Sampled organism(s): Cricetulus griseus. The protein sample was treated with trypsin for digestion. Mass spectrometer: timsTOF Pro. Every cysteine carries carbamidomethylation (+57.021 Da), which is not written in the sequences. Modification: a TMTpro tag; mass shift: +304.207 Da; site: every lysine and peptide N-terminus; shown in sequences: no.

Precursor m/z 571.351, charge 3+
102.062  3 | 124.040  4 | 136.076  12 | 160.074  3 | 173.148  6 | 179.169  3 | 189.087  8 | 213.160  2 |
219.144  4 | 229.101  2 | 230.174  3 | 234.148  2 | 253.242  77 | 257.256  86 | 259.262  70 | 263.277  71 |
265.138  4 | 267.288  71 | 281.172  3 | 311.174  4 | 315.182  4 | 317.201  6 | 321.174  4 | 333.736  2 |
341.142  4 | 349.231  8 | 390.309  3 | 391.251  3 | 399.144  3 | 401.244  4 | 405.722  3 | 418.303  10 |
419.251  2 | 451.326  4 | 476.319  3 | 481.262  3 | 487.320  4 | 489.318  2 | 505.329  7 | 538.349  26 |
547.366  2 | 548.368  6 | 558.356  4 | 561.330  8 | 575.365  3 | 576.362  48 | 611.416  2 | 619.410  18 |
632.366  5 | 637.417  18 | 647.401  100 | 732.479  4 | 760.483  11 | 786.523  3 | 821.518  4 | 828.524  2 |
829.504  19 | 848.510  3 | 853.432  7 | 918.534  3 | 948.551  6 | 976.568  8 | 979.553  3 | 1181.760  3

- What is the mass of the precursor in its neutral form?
  Neutral mass: 1711.031 Da; formula: (m/z − 1.00728) × 3.

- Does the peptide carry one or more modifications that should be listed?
  No, nothing to report.

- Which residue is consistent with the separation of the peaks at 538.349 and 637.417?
  The two peaks differ by 99.068; this matches valine (V), residue mass 99.068.

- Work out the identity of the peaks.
  538.349 -> y2; 637.417 -> y3; 418.303 -> b1; 505.329 -> b2; 576.362 -> b3; 647.401 -> b4; 760.483 -> b5; 976.568 -> b7; 619.410 -> y3-18; 848.510 -> y5-17; 487.320 -> b2-18; 558.356 -> b3-18; 829.504 -> b6-18; 548.368 -> a3

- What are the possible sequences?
  LSAAISEVVSK
ID confidence: 0.99

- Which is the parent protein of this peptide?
  Calpastatin (Cast, A0A9J7FIS5), residues 617 to 627; the same sequence is also encoded elsewhere (other genes: 1).

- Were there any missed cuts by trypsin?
  Missed sites: 0.